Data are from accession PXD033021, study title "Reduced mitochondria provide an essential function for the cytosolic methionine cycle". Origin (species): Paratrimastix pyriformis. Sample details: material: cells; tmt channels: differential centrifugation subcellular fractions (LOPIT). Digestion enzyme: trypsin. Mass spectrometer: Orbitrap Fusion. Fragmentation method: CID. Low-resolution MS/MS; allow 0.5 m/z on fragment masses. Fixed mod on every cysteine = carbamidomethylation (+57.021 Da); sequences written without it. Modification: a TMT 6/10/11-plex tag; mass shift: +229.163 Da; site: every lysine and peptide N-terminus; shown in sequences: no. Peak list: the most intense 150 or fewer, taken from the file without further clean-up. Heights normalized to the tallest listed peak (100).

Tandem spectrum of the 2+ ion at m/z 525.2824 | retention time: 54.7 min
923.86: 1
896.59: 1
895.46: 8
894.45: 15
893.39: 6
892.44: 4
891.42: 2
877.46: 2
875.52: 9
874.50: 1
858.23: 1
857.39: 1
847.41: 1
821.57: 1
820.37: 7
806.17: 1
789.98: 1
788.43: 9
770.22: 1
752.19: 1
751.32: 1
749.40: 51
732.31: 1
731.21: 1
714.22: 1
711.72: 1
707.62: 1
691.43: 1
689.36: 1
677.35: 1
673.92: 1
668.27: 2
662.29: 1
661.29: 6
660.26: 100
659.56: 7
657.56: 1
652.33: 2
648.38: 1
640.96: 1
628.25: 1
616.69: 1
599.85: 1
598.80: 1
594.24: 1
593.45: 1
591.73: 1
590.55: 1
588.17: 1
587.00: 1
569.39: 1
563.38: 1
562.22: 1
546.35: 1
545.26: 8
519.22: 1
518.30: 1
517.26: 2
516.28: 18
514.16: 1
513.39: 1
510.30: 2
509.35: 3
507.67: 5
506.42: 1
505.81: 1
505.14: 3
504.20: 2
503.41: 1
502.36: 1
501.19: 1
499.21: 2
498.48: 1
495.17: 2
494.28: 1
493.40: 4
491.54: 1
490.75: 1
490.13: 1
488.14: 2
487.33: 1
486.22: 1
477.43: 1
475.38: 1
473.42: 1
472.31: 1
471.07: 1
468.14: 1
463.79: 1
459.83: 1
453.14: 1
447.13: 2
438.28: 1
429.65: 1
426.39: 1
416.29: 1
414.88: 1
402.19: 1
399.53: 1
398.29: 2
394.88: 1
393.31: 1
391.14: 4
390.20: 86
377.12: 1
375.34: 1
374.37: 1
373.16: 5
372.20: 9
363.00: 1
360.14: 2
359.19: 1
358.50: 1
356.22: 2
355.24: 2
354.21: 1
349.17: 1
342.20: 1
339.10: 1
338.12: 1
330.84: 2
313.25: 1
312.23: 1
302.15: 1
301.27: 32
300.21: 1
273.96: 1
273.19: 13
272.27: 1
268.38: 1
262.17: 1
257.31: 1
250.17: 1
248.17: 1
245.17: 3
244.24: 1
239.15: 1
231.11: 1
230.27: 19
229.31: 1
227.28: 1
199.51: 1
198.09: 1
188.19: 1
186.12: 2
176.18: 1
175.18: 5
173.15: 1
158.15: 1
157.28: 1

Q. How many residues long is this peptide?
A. Its length is 7 residues.

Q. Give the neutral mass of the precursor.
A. Result 1048.550 Da; calc: (m/z − 1.00728) × 2.

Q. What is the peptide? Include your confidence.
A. APFDQSR
Chance of being right: 0.99

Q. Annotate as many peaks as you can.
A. 175.18 [y1]; 245.17 [y2-NH3]; 273.19 [a1]; 301.27 [b1]; 372.20 [y3-H2O]; 390.20 [y3]; 391.14 [y3 iso1]; 505.14 [y4]; 516.28 [prec-H2O++]; 545.26 [b3]; 546.35 [b3 iso1]; 660.26 [b4]; 661.29 [b4 iso1]; 749.40 [y6]; 788.43 [b5]; 875.52 [b6]

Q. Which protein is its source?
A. methionine--tRNA ligase (PAPYR_783, A0ABQ8UUG6), residues 867 to 873.

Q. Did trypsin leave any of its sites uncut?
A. None were missed.

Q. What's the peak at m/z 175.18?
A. That peak, m/z 175.18, is y1: the last residue (R), charge 1+.

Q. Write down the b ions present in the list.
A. b1, b3, b4, b5 and b6.